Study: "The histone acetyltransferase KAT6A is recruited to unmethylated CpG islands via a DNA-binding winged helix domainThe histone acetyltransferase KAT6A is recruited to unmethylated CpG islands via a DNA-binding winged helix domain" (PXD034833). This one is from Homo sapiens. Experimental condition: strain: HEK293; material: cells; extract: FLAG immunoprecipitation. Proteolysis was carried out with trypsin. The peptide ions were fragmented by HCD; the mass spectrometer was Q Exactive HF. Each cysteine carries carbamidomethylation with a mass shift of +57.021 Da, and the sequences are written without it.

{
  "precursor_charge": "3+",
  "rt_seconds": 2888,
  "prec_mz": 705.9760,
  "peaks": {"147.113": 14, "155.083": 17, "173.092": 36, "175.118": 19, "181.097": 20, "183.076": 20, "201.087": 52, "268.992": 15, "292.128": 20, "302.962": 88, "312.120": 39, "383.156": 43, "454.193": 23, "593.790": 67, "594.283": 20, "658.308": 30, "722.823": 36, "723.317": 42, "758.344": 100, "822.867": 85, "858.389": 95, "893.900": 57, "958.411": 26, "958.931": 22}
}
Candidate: EAEAAEAEEPWGEEAREGR
Confidence: confident, 99%
PTMs: none
Chemical formula: C87H130N26O36
Calculated mass: 2114.9141 Da
Share of listed intensity explained: 76%
Bonds covered: 10 of 18
Organism: Homo sapiens
Neutral mass: 2114.906 Da
Order not shown by the fragments: E1-A2, P10-R16, E17-G18
Peaks accounted for:
175.118,y1
181.097,y3++
593.790,y10++
658.308,y11++
722.823,y12++
758.344,y13++
822.867,y14++
858.389,y15++
893.900,y16++
958.411,y17++
201.087,b2
183.076,b2-H2O
312.120,b3-H2O
383.156,b4-H2O
454.193,b5-H2O
173.092,a2